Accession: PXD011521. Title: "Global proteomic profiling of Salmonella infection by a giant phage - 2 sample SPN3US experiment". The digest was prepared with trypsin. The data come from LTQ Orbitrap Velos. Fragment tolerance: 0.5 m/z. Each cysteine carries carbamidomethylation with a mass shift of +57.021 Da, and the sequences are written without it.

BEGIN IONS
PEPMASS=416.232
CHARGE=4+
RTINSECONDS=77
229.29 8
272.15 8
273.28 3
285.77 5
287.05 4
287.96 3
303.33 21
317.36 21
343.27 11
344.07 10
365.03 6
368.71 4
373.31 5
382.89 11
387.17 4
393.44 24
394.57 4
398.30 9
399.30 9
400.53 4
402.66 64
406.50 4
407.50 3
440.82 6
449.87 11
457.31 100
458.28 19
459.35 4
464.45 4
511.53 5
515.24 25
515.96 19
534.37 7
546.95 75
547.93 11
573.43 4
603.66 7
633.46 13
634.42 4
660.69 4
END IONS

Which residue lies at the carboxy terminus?
Arginine, symbol R.

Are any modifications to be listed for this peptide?
Modifications to report: none.

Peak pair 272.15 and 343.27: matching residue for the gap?
A residue mass of 71.04, that of alanine (A), matches the observed gap of 71.12.

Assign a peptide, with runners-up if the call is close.
LHILGVMEQAINAPR - 99%

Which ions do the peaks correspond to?
m/z 457.31: y4
m/z 546.95: b10++
m/z 515.24: y9++
m/z 317.36: b6++
m/z 458.28: y4 13C
m/z 633.46: b6
m/z 449.87: y8++
m/z 382.89: b7++
m/z 343.27: y3
m/z 272.15: y2
m/z 534.37: b5
m/z 634.42: b6 13C

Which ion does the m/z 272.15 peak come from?
The annotation at m/z 272.15 is y2, which stands for the last 2 residues (PR), charge 1+.

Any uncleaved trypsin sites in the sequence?
No site was missed.